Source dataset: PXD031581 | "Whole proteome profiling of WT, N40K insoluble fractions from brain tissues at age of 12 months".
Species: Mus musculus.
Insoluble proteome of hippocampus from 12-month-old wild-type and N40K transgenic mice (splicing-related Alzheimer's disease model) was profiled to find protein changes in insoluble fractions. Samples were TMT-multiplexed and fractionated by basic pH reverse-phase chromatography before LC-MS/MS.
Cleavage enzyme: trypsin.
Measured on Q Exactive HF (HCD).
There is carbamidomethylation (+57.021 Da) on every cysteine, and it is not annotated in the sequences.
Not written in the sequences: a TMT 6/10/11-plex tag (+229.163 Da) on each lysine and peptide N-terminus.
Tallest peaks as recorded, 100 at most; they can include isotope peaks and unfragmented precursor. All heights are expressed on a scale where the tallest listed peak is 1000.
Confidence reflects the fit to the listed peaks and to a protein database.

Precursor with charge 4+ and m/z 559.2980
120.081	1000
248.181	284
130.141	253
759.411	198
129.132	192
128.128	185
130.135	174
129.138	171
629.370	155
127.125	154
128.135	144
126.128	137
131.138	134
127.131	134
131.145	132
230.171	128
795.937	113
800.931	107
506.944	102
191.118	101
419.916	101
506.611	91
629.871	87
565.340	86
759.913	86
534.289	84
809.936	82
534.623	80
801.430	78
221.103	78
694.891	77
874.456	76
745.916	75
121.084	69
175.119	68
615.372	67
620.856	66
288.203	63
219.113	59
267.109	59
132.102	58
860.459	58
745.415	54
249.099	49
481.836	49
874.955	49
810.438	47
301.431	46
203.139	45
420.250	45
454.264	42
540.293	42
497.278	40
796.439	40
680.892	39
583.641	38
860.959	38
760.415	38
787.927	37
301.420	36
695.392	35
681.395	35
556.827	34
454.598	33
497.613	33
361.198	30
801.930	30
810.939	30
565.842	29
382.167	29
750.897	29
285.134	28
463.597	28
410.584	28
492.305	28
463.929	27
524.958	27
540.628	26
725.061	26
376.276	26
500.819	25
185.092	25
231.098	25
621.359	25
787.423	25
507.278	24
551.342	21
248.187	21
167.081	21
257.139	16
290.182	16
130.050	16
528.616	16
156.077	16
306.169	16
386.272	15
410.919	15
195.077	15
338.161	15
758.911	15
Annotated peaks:
120.081,imm. F
130.141,reporter ion
759.411,b8(2+)
129.132,reporter ion
128.128,reporter ion
130.135,reporter ion
129.138,reporter ion
629.370,b6(2+)
127.125,reporter ion
128.135,reporter ion
126.128,reporter ion
131.138,reporter ion
127.131,reporter ion
131.145,reporter ion
230.171,intact tag
800.931,b9-H2O(2+)
506.944,b8(3+) 13C
191.118,int FA-CO
419.916,b6(3+)
506.611,b8(3+)
629.871,b6(2+) 13C
565.340,b5(2+)
759.913,b8(2+) 13C
809.936,b9(2+)
801.430,b9-H2O(2+) 13C
694.891,b7(2+)
874.456,b10(2+)
121.084,imm. F 13C
620.856,b6-NH3(2+)
219.113,int FA
267.109,int EH
132.102,y1
249.099,int EH-H2O
874.955,b10(2+) 13C
810.438,b9(2+) 13C
203.139,y2
420.250,b6(3+) 13C
540.293,b9(3+)
760.415,b8(2+) 13C2
695.392,b7(2+) 13C
556.827,b5-NH3(2+)
801.930,b9-H2O(2+) 13C2
810.939,b9(2+) 13C2
565.842,b5(2+) 13C
750.897,b8-NH3(2+)
285.134,int HF
463.597,b7(3+)
492.305,b4-NH3(2+)
463.929,b7(3+) 13C
540.628,b9(3+) 13C
500.819,b4(2+)
231.098,int ET
621.359,b6-NH3(2+) 13C
507.278,b8(3+) 13C2
257.139,int HF-CO
386.272,b1
Putative IDs:
* RKQEEQMETEHFAL, 0.99
Formula: C91[13C]8H158N24[15N]2O30S | Monoisotopic mass: 2233.1567 Da | Mass error: +2.8 ppm | Backbone bonds with an ion: 10 of 13 | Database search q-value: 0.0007 | From protein: PC4 and SFRS1-interacting protein (Psip1, A2BI12) | Location: 314-327 | Stretches of unproven order: K2-E4, H11-F12